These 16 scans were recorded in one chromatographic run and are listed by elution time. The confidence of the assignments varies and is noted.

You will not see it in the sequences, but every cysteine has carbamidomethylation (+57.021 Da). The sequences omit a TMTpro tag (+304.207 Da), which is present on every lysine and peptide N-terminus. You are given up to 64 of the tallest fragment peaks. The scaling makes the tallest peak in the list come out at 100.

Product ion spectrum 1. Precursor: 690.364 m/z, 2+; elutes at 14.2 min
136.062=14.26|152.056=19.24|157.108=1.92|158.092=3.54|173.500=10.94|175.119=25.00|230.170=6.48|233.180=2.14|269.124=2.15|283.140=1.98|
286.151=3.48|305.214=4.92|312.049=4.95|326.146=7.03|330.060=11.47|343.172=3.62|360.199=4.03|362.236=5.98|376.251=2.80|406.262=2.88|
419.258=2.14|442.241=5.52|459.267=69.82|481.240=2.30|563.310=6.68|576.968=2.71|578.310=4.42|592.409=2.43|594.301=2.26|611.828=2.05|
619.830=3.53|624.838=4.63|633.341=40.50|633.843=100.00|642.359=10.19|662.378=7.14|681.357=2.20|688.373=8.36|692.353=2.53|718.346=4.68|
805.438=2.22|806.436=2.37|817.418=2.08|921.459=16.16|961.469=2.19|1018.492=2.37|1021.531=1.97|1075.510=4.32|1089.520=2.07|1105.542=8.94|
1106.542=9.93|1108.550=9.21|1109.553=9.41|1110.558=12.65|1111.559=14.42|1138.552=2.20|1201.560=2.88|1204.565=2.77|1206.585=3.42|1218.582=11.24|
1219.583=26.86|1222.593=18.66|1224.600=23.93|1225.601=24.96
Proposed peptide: GGGSVGSDVGQR (99%)
Taxon: Rattus norvegicus
Fragment assignments: 175.119 [y1], 360.199 [y3], 459.267 [y4], 718.346 [y7], 817.418 [y8], 961.469 [y10], 481.240 [y10²⁺], 1018.492 [y11], 362.236 [b1], 419.258 [b2], 563.310 [b4], 662.378 [b5], 806.436 [b7], 921.459 [b8], 157.108 [y1-H2O], 158.092 [y1-NH3], 286.151 [y2-NH3], 343.172 [y3-NH3], 442.241 [y4-NH3], 681.357 [precursor-H2O²⁺], 305.214 [tag ion]

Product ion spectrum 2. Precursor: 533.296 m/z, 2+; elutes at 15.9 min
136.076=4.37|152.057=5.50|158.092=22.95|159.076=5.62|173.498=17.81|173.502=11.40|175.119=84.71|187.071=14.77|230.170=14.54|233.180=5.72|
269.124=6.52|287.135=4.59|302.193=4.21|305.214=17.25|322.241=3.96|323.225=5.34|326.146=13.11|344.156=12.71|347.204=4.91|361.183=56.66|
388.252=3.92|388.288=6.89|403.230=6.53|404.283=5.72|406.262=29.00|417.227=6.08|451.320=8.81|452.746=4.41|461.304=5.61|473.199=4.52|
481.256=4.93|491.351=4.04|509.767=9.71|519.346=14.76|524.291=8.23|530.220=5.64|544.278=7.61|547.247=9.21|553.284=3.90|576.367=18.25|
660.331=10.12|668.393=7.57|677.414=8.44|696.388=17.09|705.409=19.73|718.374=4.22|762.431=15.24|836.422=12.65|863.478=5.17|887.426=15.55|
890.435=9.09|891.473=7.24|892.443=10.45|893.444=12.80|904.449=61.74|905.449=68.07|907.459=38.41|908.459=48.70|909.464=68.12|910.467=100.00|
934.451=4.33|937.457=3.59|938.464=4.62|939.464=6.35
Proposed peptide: TLGEDAR (25%)
Fragment assignments: 175.119 [y1], 361.183 [y3], 547.247 [y5], 660.331 [y6], 406.262 [b1], 519.346 [b2], 576.367 [b3], 705.409 [b4], 891.473 [b6], 158.092 [y1-NH3], 344.156 [y3-NH3], 473.199 [y4-NH3], 530.220 [y5-NH3], 491.351 [a2], 677.414 [a4], 863.478 [a6], 524.291 [precursor-H2O²⁺], 305.214 [tag ion]

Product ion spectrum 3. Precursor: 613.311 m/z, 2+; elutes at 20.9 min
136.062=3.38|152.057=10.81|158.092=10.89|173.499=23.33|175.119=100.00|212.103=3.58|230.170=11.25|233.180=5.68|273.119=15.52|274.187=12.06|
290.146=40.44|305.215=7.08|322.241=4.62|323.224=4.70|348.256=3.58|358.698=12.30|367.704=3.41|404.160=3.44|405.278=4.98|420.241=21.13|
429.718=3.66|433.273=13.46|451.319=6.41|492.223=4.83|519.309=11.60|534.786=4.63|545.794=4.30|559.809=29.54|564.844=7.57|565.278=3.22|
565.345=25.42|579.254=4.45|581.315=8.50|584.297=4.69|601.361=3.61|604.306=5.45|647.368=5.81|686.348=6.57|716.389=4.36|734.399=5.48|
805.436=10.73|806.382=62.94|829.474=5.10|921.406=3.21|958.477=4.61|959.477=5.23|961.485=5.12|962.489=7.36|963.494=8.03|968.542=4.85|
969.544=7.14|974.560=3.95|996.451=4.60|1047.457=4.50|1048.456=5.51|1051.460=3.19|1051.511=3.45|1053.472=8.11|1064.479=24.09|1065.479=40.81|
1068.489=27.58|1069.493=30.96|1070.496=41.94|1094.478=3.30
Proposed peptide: DVQSAMDR (99%)
Taxon: Rattus norvegicus
Fragment assignments: 175.119 [y1], 290.146 [y2], 492.223 [y4], 579.254 [y5], 806.382 [y7], 420.241 [b1], 519.309 [b2], 647.368 [b3], 734.399 [b4], 805.436 [b5], 1051.511 [b7], 158.092 [y1-NH3], 273.119 [y2-NH3], 404.160 [y3-NH3], 716.389 [b4-H2O], 604.306 [precursor-H2O²⁺], 305.215 [tag ion]

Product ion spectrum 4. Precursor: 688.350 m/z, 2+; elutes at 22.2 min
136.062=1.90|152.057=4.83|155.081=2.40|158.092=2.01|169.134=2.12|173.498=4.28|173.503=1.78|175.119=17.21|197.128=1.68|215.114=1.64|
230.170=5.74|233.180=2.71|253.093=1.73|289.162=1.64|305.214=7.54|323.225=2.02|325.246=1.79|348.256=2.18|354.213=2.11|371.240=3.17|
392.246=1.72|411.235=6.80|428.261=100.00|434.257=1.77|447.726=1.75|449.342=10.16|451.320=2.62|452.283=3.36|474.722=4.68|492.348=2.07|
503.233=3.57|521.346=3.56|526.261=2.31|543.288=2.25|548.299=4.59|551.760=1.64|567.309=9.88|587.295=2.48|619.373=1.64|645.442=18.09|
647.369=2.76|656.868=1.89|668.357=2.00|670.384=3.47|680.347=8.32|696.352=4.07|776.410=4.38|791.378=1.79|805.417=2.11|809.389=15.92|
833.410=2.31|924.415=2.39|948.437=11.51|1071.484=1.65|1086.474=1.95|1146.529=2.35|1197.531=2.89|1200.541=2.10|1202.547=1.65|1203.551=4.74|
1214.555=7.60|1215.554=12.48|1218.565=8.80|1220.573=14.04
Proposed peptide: FDEHDGPVR (99%)
Taxon: Rattus norvegicus
Fragment assignments: 175.119 [y1], 371.240 [y3], 428.261 [y4], 543.288 [y5], 680.347 [y6], 809.389 [y7], 924.415 [y8], 452.283 [b1], 567.309 [b2], 696.352 [b3], 833.410 [b4], 948.437 [b5], 474.722 [b5²⁺], 503.233 [b6²⁺], 551.760 [b7²⁺], 158.092 [y1-NH3], 354.213 [y3-NH3], 411.235 [y4-NH3], 526.261 [y5-NH3], 791.378 [y7-H2O], 668.357 [a3], 805.417 [a4], 155.081 [internal-GP], 169.134 [internal-PV-CO], 197.128 [internal-PV], 253.093 [internal-HD], 305.214 [tag ion]

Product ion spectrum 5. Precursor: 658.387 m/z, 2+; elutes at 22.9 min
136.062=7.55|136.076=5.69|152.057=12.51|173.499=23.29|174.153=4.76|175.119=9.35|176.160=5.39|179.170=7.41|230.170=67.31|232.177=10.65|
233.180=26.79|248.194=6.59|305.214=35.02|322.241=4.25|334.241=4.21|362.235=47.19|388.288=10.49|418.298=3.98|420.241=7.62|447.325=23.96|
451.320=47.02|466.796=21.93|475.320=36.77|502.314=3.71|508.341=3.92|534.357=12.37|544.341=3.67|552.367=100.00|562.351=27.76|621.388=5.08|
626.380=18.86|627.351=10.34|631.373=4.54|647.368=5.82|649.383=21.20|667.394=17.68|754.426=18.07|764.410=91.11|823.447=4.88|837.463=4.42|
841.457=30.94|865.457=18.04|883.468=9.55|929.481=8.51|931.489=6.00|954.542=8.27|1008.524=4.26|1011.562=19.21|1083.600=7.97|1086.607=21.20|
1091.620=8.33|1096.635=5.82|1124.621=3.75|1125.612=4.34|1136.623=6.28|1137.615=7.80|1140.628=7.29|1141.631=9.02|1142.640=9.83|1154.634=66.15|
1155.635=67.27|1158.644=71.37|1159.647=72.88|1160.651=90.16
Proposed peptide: GLSSDTK (90%)
Fragment assignments: 451.320 [y1], 552.367 [y2], 667.394 [y3], 754.426 [y4], 841.457 [y5], 954.542 [y6], 362.235 [b1], 475.320 [b2], 562.351 [b3], 649.383 [b4], 764.410 [b5], 865.457 [b6], 823.447 [y5-H2O], 544.341 [b3-H2O], 631.373 [b4-H2O], 334.241 [a1], 447.325 [a2], 534.357 [a3], 621.388 [a4], 837.463 [a6], 305.214 [tag ion]

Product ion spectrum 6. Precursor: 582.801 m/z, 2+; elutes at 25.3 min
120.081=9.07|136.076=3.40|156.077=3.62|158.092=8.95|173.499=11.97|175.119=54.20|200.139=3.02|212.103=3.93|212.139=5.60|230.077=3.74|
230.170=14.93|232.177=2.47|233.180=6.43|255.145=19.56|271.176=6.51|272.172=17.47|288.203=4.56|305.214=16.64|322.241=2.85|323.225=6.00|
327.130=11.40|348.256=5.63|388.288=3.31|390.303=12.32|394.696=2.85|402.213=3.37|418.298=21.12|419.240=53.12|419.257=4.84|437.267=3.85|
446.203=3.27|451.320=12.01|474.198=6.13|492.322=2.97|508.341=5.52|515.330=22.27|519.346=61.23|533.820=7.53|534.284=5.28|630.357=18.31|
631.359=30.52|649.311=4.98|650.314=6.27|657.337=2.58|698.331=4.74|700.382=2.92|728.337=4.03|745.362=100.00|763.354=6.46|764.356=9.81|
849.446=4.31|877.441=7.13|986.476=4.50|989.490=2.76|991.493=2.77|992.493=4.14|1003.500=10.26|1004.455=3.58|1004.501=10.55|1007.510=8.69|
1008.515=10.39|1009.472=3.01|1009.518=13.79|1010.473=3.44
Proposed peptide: DPNDFPR (45%)
Fragment assignments: 175.119 [y1], 272.172 [y2], 419.240 [y3], 745.362 [y6], 158.092 [y1-NH3], 255.145 [y2-NH3], 402.213 [y3-NH3], 728.337 [y6-NH3], 327.130 [internal-PND], 474.198 [internal-PNDF], 120.081 [imm F], 305.214 [tag ion]

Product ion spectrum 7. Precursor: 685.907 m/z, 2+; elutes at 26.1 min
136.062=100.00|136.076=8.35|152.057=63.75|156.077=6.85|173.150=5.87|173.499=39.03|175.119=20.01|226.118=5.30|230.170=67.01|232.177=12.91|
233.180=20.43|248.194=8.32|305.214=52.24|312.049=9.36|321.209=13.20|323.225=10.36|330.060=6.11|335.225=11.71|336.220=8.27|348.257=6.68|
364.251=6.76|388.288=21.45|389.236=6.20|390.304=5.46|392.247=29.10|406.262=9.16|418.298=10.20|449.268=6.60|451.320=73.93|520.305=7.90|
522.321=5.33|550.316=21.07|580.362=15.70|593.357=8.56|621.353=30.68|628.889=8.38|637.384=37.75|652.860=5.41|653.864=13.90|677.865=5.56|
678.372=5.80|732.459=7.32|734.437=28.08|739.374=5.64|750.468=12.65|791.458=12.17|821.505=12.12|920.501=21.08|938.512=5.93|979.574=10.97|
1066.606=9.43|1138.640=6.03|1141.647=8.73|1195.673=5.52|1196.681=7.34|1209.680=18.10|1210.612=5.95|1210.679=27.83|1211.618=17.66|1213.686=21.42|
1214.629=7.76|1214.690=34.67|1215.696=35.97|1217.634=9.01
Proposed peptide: SQTIGEK (45%); alternatively SQTIEGK (5%)
The order of two neighbouring residues is in doubt.
Fragment assignments (first sequence): 451.320 [y1], 580.362 [y2], 637.384 [y3], 750.468 [y4], 979.574 [y6], 392.247 [b1], 520.305 [b2], 621.353 [b3], 734.437 [b4], 791.458 [b5], 920.501 [b6], 732.459 [y4-H2O], 364.251 [a1], 593.357 [a3], 305.214 [tag ion]

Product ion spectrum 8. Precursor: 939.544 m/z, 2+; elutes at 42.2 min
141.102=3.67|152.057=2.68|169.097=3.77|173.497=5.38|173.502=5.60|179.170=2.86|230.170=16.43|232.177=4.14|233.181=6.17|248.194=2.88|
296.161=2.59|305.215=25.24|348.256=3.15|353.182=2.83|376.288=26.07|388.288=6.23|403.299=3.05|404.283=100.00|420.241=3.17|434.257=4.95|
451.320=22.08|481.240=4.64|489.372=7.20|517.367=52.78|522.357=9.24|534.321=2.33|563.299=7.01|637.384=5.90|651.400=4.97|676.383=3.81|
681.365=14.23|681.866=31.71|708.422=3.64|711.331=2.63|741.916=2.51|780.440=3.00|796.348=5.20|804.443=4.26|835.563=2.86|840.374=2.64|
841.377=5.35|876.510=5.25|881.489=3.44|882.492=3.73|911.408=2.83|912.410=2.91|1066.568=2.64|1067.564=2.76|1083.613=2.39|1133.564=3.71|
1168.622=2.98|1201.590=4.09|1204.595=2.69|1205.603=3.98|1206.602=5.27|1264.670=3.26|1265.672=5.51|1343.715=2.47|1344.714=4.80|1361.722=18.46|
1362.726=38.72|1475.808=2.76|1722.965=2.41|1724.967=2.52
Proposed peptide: VIPPTGQTEEAK (99%)
Taxon: Rattus norvegicus
Fragment assignments: 451.320 [y1], 522.357 [y2], 651.400 [y3], 780.440 [y4], 881.489 [y5], 1066.568 [y7], 1264.670 [y9], 1361.722 [y10], 681.365 [y10²⁺], 404.283 [b1], 517.367 [b2], 1343.715 [y10-H2O], 376.288 [a1], 489.372 [a2], 296.161 [internal-PPT], 353.182 [internal-PPTG], 481.240 [internal-PPTGQ], 305.215 [tag ion], 882.492 [y5 M+1], 1067.564 [y7 M+1]

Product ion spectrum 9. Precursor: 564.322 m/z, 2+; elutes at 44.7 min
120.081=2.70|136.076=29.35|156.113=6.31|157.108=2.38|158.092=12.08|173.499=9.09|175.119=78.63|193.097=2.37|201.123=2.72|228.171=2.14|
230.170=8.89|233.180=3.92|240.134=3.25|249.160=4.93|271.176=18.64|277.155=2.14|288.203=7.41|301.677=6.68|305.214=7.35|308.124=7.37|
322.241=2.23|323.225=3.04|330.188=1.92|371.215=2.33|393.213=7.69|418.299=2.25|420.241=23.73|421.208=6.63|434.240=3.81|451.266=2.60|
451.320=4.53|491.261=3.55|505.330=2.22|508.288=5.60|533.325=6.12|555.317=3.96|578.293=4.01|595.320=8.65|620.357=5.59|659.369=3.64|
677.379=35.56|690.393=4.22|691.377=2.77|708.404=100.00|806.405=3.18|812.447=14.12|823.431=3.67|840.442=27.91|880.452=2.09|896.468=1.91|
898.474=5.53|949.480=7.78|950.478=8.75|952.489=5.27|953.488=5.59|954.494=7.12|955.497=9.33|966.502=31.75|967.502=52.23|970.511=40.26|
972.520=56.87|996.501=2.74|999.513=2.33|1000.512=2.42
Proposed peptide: DLSGYIR (99%)
Fragment assignments: 175.119 [y1], 288.203 [y2], 451.266 [y3], 508.288 [y4], 595.320 [y5], 708.404 [y6], 420.241 [b1], 533.325 [b2], 620.357 [b3], 677.379 [b4], 840.442 [b5], 157.108 [y1-H2O], 158.092 [y1-NH3], 271.176 [y2-NH3], 434.240 [y3-NH3], 491.261 [y4-NH3], 578.293 [y5-NH3], 690.393 [y6-H2O], 691.377 [y6-NH3], 659.369 [b4-H2O], 505.330 [a2], 812.447 [a5], 555.317 [precursor-H2O²⁺], 201.123 [internal-LS], 249.160 [internal-YI-CO], 277.155 [internal-YI], 308.124 [internal-SGY], 421.208 [internal-LSGY], 136.076 [imm Y], 305.214 [tag ion]

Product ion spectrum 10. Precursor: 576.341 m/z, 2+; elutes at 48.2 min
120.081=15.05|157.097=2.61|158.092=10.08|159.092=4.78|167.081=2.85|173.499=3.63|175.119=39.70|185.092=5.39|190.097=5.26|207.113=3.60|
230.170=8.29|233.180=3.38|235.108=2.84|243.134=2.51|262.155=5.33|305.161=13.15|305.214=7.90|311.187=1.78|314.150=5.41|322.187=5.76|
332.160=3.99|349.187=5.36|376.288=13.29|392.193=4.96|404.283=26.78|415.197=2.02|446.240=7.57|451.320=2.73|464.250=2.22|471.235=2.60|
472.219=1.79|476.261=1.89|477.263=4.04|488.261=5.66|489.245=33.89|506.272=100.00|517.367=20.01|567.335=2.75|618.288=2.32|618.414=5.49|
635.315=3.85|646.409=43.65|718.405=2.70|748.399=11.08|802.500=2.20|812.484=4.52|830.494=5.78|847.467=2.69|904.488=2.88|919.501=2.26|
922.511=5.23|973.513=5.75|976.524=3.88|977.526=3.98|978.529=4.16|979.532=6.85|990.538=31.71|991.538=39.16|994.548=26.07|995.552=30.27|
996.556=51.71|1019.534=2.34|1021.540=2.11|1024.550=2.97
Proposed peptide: VIEPSFR (65%); alternatively VIEPFSR (10%)
The order of two neighbouring residues is in doubt.
Fragment assignments (first sequence): 175.119 [y1], 322.187 [y2], 506.272 [y4], 635.315 [y5], 748.399 [y6], 404.283 [b1], 517.367 [b2], 646.409 [b3], 830.494 [b5], 158.092 [y1-NH3], 305.161 [y2-NH3], 392.193 [y3-NH3], 488.261 [y4-H2O], 489.245 [y4-NH3], 618.288 [y5-NH3], 812.484 [b5-H2O], 376.288 [a1], 618.414 [a3], 802.500 [a5], 567.335 [precursor-H2O²⁺], 157.097 [internal-PS-CO], 167.081 [internal-PS-H2O], 185.092 [internal-PS], 207.113 [internal-SF-CO], 235.108 [internal-SF], 243.134 [internal-IE], 314.150 [internal-PSF-H2O], 332.160 [internal-PSF], 120.081 [imm F], 305.214 [tag ion]

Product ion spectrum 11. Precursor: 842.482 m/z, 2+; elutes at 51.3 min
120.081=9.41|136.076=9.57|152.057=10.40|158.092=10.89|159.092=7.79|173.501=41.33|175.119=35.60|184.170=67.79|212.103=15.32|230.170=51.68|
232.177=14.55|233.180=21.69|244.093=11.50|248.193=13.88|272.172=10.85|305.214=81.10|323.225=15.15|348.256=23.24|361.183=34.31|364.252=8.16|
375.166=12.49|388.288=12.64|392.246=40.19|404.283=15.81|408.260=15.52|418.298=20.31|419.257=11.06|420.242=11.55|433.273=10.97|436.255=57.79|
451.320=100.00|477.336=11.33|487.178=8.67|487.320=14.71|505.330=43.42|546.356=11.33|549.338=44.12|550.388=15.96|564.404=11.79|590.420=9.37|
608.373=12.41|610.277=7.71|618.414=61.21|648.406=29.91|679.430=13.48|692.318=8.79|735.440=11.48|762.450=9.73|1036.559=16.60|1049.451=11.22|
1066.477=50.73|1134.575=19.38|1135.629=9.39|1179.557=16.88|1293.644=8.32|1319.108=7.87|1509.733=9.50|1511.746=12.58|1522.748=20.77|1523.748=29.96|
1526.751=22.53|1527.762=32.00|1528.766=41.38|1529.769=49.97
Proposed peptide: MLVNENEVK (99%)
Taxon: Rattus norvegicus
Fragment assignments: 451.320 [y1], 550.388 [y2], 679.430 [y3], 1036.559 [y6], 1135.629 [y7], 436.255 [b1], 549.338 [b2], 648.406 [b3], 762.450 [b4], 1134.575 [b7], 408.260 [a1], 487.178 [internal-NENE], 305.214 [tag ion]

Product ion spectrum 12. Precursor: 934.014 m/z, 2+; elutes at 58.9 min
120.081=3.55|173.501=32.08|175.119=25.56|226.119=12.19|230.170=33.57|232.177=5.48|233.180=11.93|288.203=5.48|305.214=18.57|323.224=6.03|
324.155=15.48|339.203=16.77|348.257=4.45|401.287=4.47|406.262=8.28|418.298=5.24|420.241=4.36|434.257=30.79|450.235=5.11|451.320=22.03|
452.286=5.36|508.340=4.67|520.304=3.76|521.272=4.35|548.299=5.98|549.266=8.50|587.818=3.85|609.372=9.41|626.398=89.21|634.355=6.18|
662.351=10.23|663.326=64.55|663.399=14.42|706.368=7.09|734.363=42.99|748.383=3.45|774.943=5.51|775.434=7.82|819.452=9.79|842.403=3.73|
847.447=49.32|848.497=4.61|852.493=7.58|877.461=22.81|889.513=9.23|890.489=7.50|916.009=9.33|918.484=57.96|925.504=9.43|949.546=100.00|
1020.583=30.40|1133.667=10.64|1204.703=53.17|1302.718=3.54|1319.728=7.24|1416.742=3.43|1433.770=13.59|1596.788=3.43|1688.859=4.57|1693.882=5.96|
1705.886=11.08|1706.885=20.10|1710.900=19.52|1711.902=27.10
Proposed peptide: ENDALAPPEPQIIR (99%)
Fragment assignments: 175.119 [y1], 288.203 [y2], 401.287 [y3], 626.398 [y5], 852.493 [y7], 949.546 [y8], 1020.583 [y9], 1133.667 [y10], 1204.703 [y11], 1319.728 [y12], 1433.770 [y13], 434.257 [b1], 548.299 [b2], 663.326 [b3], 734.363 [b4], 847.447 [b5], 918.484 [b6], 609.372 [y5-NH3], 1416.742 [y13-NH3], 406.262 [a1], 520.304 [a2], 706.368 [a4], 819.452 [a5], 890.489 [a6], 925.504 [precursor-NH3²⁺], 226.119 [internal-PQ], 324.155 [internal-PPE], 339.203 [internal-PQI], 452.286 [internal-PQII], 549.266 [internal-PPEPQ], 662.351 [internal-PPEPQI], 305.214 [tag ion]

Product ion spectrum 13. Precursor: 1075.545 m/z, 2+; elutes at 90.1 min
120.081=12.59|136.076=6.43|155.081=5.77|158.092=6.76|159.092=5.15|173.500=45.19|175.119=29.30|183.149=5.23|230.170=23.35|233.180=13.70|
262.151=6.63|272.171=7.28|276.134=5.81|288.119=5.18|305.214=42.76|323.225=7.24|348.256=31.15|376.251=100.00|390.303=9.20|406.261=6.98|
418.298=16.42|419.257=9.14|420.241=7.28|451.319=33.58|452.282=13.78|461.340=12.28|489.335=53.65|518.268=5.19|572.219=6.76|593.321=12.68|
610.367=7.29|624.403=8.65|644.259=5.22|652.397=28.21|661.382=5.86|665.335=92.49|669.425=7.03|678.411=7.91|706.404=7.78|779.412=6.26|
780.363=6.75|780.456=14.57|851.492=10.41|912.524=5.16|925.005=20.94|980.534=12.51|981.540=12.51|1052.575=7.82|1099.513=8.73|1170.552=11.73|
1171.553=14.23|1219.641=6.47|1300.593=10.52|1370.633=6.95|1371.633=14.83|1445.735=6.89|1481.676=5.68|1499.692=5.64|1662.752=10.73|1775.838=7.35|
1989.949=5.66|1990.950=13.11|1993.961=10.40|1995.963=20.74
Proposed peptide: ALYQAEAFTADFQQSR (99%)
Fragment assignments: 175.119 [y1], 262.151 [y2], 518.268 [y4], 665.335 [y5], 780.363 [y6], 1099.513 [y9], 1170.552 [y10], 1370.633 [y12], 376.251 [b1], 489.335 [b2], 652.397 [b3], 780.456 [b4], 851.492 [b5], 980.534 [b6], 158.092 [y1-NH3], 1481.676 [y13-NH3], 348.256 [a1], 461.340 [a2], 624.403 [a3], 276.134 [internal-FQ], 288.119 [internal-TAD], 120.081 [imm F], 136.076 [imm Y], 305.214 [tag ion], 981.540 [b6 M+1], 1171.553 [y10 M+1]

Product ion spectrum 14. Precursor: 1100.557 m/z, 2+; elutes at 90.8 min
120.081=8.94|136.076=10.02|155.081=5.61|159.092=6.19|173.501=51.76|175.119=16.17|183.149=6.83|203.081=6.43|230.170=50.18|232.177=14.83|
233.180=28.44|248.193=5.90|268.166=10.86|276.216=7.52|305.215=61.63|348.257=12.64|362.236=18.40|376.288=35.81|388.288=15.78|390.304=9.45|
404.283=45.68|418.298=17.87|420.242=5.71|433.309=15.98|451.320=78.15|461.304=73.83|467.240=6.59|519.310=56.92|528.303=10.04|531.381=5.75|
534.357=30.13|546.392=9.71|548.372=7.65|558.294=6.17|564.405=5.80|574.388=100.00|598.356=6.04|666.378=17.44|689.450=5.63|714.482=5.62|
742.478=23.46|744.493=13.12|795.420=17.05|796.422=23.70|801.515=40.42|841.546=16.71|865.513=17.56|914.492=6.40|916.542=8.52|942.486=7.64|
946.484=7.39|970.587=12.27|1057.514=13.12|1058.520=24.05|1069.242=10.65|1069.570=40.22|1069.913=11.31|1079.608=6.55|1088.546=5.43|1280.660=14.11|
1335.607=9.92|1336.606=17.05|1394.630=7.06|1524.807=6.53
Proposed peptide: VDFEFDYDGPLM[+15.9949]K (99%)
Taxon: Rattus norvegicus
Fragment assignments: 451.320 [y1], 598.356 [y2], 865.513 [y5], 404.283 [b1], 519.310 [b2], 666.378 [b3], 795.420 [b4], 942.486 [b5], 1057.514 [b6], 1335.607 [b8], 433.309 [y1-H2O], 534.357 [y2-CH4SO], 744.493 [y4-CH4SO], 801.515 [y5-CH4SO], 916.542 [y6-CH4SO], 1079.608 [y7-CH4SO], 376.288 [a1], 914.492 [a5], 268.166 [internal-GPL], 120.081 [imm F], 136.076 [imm Y], 305.215 [tag ion]

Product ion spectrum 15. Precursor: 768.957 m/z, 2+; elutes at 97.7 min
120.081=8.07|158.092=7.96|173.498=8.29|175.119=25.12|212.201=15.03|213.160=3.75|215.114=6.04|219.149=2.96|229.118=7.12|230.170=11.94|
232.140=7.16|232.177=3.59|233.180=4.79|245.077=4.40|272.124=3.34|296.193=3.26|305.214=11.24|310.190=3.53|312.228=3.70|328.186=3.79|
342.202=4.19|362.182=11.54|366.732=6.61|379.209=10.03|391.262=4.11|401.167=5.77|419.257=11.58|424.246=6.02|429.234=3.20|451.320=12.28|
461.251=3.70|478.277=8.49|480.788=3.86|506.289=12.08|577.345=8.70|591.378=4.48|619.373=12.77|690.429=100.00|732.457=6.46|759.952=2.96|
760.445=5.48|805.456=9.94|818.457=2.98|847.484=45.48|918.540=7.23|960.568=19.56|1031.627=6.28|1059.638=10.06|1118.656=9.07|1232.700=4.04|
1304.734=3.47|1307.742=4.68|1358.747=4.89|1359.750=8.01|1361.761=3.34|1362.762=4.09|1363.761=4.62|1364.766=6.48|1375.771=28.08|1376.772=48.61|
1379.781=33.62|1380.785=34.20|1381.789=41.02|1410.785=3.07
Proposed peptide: GGSILSHIHRR (65%)
Fragment assignments: 175.119 [y1], 805.456 [y6], 918.540 [y7], 1031.627 [y8], 1118.656 [y9], 419.257 [b2], 506.289 [b3], 619.373 [b4], 732.457 [b5], 158.092 [y1-NH3], 391.262 [a2], 591.378 [a4], 759.952 [precursor-H2O²⁺], 760.445 [precursor-NH3²⁺], 305.214 [tag ion]

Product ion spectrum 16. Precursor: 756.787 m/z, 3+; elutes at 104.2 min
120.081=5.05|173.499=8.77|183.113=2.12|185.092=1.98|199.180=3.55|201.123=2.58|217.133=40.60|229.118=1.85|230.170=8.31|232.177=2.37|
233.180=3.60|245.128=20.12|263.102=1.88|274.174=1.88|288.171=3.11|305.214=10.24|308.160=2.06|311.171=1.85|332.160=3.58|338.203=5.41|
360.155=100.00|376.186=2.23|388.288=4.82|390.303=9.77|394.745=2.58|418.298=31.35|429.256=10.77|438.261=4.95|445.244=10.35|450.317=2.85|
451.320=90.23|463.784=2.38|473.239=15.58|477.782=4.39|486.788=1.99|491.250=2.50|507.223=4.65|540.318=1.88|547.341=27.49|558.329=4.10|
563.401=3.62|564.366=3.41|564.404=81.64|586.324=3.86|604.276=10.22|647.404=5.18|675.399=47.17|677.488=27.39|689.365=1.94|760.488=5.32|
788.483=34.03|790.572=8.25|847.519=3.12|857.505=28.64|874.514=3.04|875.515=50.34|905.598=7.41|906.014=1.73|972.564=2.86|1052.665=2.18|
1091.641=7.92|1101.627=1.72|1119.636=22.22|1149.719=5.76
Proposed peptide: IEQLSPFPFDLLLK (99%)
Fragment assignments: 451.320 [y1], 564.404 [y2], 677.488 [y3], 790.572 [y4], 905.598 [y5], 1052.665 [y6], 1149.719 [y7], 418.298 [b1], 547.341 [b2], 675.399 [b3], 788.483 [b4], 875.515 [b5], 972.564 [b6], 1119.636 [b7], 857.505 [b5-H2O], 1101.627 [b7-H2O], 390.303 [a1], 647.404 [a3], 760.488 [a4], 847.519 [a5], 1091.641 [a7], 183.113 [internal-LS-H2O], 185.092 [internal-SP], 201.123 [internal-LS], 217.133 [internal-PF-CO], 229.118 [internal-DL], 245.128 [internal-PF], 263.102 [internal-FD], 332.160 [internal-SPF], 360.155 [internal-PFD], 376.186 [internal-FDL], 445.244 [internal-LSPF], 473.239 [internal-PFDL], 507.223 [internal-FPFD], 586.324 [internal-PFDLL], 604.276 [internal-PFPFD], 120.081 [imm F], 305.214 [tag ion]

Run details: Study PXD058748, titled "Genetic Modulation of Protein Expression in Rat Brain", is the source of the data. The sample derives from Rattus norvegicus. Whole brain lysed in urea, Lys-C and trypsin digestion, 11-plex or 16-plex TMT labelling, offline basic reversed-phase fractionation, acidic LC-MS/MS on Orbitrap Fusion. Experimental condition: material: whole brain. Digestion enzyme: trypsin. Mass spectrometer Orbitrap Fusion, fragmentation HCD.